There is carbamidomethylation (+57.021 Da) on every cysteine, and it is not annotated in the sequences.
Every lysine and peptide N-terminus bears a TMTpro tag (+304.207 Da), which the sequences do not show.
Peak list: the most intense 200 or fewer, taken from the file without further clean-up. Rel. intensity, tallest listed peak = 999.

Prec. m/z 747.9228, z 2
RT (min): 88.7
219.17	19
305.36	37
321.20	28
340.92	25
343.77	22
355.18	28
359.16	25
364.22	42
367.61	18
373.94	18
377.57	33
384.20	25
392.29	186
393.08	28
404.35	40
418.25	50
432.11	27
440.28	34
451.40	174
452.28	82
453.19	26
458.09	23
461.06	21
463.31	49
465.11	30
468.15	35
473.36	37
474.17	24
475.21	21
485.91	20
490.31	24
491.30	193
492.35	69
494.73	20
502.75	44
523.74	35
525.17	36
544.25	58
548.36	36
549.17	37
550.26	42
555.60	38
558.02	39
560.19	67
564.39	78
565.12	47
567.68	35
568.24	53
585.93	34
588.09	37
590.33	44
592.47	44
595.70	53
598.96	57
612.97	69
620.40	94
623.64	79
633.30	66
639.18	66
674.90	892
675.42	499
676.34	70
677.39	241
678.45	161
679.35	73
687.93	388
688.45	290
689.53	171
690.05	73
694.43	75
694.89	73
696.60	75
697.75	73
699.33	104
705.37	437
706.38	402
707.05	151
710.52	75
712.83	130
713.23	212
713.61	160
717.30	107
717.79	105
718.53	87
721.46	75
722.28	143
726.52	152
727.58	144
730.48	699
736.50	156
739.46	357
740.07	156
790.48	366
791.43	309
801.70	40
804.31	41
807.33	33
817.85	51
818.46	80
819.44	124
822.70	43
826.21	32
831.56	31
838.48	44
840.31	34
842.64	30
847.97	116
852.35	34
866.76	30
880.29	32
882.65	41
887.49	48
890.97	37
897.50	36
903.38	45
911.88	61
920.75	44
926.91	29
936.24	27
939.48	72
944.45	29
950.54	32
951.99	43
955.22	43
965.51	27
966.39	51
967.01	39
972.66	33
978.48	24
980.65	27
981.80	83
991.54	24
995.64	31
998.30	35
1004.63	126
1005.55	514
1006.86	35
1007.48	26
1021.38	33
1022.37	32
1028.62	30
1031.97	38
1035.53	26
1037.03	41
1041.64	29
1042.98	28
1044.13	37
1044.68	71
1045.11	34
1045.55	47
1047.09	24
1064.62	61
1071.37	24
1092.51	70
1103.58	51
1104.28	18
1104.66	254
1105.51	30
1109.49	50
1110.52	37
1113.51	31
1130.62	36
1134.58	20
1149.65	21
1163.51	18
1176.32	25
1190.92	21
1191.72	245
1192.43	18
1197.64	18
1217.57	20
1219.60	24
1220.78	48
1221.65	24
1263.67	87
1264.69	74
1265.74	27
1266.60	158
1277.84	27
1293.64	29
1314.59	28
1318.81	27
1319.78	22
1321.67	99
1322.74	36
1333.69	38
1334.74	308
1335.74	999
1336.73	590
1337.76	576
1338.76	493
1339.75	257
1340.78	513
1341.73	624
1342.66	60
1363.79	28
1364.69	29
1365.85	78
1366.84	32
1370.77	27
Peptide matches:
1. SVWLPFGGATR	90%
Modifications: only the fixed ones
Formula: C64[13C]7H108N16[15N]2O17
Monoisotopic mass: 1493.8315 Da
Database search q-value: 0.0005
Protein's organism: Streptomyces formicae
Measured neutral mass: 1493.831 Da
Fragment assignments: 364.22 is a1, 392.29 is b1, 463.31 is a2, 473.36 is b2-18, 491.30 is b2, 492.35 is b2 iso1, 590.33 is y6-18, 677.39 is b3, 705.37 is y7, 790.48 is b4, 818.46 is y8, 887.49 is b5, 1004.63 is y9, 1103.58 is y10, 1130.62 is b8-18, 1191.72 is a9, 1219.60 is b9

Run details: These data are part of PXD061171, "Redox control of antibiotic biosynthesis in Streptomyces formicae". Source organism: Streptomyces formicae. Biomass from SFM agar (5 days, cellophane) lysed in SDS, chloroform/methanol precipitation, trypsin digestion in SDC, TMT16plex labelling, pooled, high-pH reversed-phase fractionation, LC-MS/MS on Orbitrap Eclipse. Peptides were produced with trypsin as the protease. Instrument: Orbitrap Eclipse, CID. Fragment m/z values are accurate only to about 0.5.